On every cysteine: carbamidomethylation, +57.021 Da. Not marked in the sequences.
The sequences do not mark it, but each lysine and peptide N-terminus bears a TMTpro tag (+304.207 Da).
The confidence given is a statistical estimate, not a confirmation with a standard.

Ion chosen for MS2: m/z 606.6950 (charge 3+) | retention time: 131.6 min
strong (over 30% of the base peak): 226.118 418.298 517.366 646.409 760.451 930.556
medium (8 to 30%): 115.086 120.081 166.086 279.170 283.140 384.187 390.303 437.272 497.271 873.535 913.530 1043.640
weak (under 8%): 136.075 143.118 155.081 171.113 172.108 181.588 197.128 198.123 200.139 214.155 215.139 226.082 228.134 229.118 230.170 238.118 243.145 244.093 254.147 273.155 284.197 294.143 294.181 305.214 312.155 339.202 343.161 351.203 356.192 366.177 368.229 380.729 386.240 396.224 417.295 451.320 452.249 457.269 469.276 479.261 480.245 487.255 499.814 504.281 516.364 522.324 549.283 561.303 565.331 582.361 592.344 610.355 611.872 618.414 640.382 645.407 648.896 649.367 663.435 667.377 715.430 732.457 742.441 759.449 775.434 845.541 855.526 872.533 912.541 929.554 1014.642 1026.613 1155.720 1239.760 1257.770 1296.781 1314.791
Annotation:
166.086  y1
279.170  y2
504.281  y4
561.303  y5
775.434  y7
418.298  b1
517.366  b2
646.409  b3
760.451  b4
873.535  b5
930.556  b6
1043.640  b7
1257.770  b9
1314.791  b10
487.255  y4-NH3
742.441  b4-H2O
855.526  b5-H2O
912.541  b6-H2O
913.530  b6-NH3
1026.613  b7-NH3
1239.760  b9-H2O
1296.781  b10-H2O
390.303  a1
618.414  a3
732.457  a4
845.541  a5
143.118  int LG-CO
155.081  int GP
171.113  int LG
197.128  int LT-H2O
198.123  int PQ-CO
200.139  int NL-CO
215.139  int LT
226.082  int EN-H2O
226.118  int PQ
228.134  int NL
229.118  int VE
244.093  int EN
283.140  int GPQ
284.197  int LGI
339.202  int PQL
343.161  int VEN
384.187  int TGPQ
396.224  int GPQL
120.081  immonium F
305.214  cleaved tag
Peptide call: IVENLGILTGPQLF (99%)
Chemical formula: C79[13C]7H141N17[15N]2O23
Mass error: +0.5 ppm
Cleavages seen: 11 of 13
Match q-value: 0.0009
Species: Mus musculus
Measured neutral mass: 1817.063 Da
Cleavage: one end was not made by the enzyme
Order taken from the database: L8-T9, P11-Q12

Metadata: This sample is of Mus musculus origin. Conditions of this sample: material: chondrocytes; extract: total protein (unenriched); fraction: 05. Digestion of the proteins employed trypsin. Instrument used: Orbitrap Fusion Lumos.